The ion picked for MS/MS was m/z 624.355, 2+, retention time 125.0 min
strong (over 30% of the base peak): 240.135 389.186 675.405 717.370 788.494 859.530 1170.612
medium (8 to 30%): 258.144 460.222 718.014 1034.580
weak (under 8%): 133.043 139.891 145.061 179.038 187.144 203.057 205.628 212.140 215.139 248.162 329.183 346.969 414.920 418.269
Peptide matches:
#1 [Carbamyl]-TLMALGSLAVTK (good)
Modifications: carbamylation on the N-terminus | Formula: C54H98N14O17S | Theoretical neutral mass: 1246.6955 Da | Explained intensity: 83% | Bonds covered: 8 of 11 | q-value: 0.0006 | Protein match: Transgelin (TAGLN, Q01995) | Residues: 129-140 | Order taken from the database: G6-S7, A9-V10, T11-K12
Explained peaks: b1 at 145.061 | b2-18 at 240.135 | y2 at 248.162 | b2 at 258.144 | int(ALGS) at 329.183 | b3 at 389.186 | y4 at 418.269 | b4 at 460.222 | y7 at 675.405 | b7 at 717.370 | y8 at 788.494 | y9 at 859.530

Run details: This sample is of Homo sapiens origin. Pilot study testing whether label-free phosphoproteome and total proteome profiling of small pre-treatment synovial biopsies from treatment-naive early rheumatoid arthritis patients can distinguish histological pathotypes and active kinase signalling. Eight biopsies were analysed, four of lymphoid and four of myeloid pathotype, and phosphosites were also correlated with clinical scores. Peptides were generated by digestion with trypsin. Tandem mass spectra were obtained on Q Exactive.